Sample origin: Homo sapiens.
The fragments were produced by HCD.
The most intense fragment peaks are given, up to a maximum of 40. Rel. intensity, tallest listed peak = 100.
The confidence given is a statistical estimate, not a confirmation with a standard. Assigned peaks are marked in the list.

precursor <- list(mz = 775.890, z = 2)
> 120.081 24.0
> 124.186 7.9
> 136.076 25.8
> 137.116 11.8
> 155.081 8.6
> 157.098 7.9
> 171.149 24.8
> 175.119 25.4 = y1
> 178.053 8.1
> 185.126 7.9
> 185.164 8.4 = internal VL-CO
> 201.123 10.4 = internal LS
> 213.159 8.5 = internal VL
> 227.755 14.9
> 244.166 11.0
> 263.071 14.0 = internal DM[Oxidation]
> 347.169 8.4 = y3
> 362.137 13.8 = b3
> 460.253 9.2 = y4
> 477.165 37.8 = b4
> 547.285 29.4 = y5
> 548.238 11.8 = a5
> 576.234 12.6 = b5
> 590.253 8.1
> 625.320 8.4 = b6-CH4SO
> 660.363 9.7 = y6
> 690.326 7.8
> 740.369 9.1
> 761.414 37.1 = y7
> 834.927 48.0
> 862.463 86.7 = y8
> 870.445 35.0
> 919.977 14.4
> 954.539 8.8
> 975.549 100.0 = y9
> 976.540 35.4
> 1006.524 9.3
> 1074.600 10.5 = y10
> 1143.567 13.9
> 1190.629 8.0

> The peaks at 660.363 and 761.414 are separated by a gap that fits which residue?
They sit 101.051 apart, and that matches threonine (T) (residue mass 101.048).

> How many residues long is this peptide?
A total of 14 residues.

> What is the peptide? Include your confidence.
* VDM[Oxidation]DVLTTLSLGDR | 0.99

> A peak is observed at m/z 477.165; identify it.
The ion at m/z 477.165 is b4, corresponding to the first 4 residues (VDMD), charge 1+.